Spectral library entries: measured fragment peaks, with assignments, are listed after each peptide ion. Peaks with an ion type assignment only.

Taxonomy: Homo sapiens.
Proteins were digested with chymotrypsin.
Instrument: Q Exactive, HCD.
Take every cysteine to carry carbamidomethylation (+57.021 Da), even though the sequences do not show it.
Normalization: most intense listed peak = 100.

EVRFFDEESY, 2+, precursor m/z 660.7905
> 120.081=13 (imm F)
> 136.076=49 (imm Y)
> 182.081=100 (y1)
> 189.087=2 (internal ES-CO)
> 199.071=6 (internal ES-H2O)
> 201.123=11 (a2)
> 211.107=2 (b2-H2O)
> 217.082=7 (internal ES)
> 229.117=2 (b2)
> 241.081=6 (internal EE-H2O)
> 245.076=8 (internal DE)
> 251.102=11 (y2-H2O)
> 259.092=5 (internal EE)
> 269.113=78 (y2)
> 374.119=4 (internal DEE)
> 380.146=3 (y3-H2O)
> 385.219=9 (b3)
> 453.207=2 (b7-H2O++)
> 462.216=3 (b7++)
> 514.276=6 (b4-H2O)
> 532.286=4 (b4)
> 566.269=3 (internal RFFD)
> 651.360=5 (a5)
> 679.355=13 (b5)
> 776.371=18 (b6-H2O)
> 794.382=52 (b6)
> 895.429=7 (a7)
> 905.412=15 (b7-H2O)
> 923.425=50 (b7)
> 1024.473=28 (a8)
> 1034.457=11 (b8-H2O)
> 1052.467=77 (b8)
> 1092.454=5 (y8)
> 1111.505=17 (a9)
> 1121.486=19 (b9-H2O)
> 1139.499=30 (b9)
Assignment confidence: almost certain, 99%

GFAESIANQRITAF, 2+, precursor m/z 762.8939
> 120.081=30 (imm F)
> 145.097=6 (internal TA-CO)
> 166.086=21 (y1)
> 173.092=20 (internal TA)
> 173.129=5 (internal SI-CO)
> 177.102=30 (a2)
> 201.087=32 (internal AE)
> 201.124=6 (internal SI)
> 205.097=48 (b2)
> 237.123=15 (y2)
> 270.108=6 (internal AES-H2O)
> 276.134=37 (b3)
> 288.118=11 (internal AES)
> 377.180=9 (a4)
> 405.176=9 (b4)
> 492.207=7 (b5)
> 587.286=7 (b6-H2O)
> 607.358=13 (y5)
> 735.415=15 (y6)
> 849.460=40 (y7)
> 920.494=100 (y8)
> 1033.580=29 (y9)
> 1074.530=13 (b10)
> 1120.612=55 (y10)
> 1159.620=9 (a11)
> 1187.621=11 (b11)
> 1249.650=19 (y11)
> 1288.671=7 (b12)
> 1320.699=10 (y12)
Assignment confidence: almost certain, 99%